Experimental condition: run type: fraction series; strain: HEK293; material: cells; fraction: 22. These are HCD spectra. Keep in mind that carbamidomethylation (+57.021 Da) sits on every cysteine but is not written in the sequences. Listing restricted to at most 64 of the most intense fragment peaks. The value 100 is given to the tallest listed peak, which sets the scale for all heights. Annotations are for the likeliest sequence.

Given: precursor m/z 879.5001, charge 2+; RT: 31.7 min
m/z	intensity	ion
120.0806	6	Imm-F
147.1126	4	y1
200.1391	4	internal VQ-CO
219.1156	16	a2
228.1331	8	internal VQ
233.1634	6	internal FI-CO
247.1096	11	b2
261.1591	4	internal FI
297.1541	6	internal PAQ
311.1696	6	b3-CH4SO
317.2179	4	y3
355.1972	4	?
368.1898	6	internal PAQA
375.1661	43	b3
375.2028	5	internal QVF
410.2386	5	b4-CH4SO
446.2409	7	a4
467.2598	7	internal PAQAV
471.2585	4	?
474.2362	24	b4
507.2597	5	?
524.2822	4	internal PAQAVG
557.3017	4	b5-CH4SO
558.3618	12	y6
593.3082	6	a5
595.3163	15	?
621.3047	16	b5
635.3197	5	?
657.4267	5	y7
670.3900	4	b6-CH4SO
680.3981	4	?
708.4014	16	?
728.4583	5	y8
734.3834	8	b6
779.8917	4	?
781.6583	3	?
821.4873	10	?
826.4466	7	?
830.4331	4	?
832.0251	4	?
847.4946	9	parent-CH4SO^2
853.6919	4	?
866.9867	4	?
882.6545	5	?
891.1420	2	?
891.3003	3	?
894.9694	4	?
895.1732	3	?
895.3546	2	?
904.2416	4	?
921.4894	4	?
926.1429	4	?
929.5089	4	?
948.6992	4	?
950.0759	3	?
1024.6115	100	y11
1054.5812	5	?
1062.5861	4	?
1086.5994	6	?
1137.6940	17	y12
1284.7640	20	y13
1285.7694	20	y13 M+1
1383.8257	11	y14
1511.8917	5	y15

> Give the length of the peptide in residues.
Peptide length = 17 residues.

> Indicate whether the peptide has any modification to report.
Yes, the peptide bears oxidation on M1.

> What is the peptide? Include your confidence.
M[+15.9949]VQVFIPAQAVGAIIGK
Est. probability: 0.99

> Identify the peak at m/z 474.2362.
The signal at m/z 474.2362 is annotated b4: the first 4 residues (MVQV), charge 1+.

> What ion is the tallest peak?
At m/z 1024.6115 the ion is y11, which denotes the last 11 residues (PAQAVGAIIGK), charge 1+.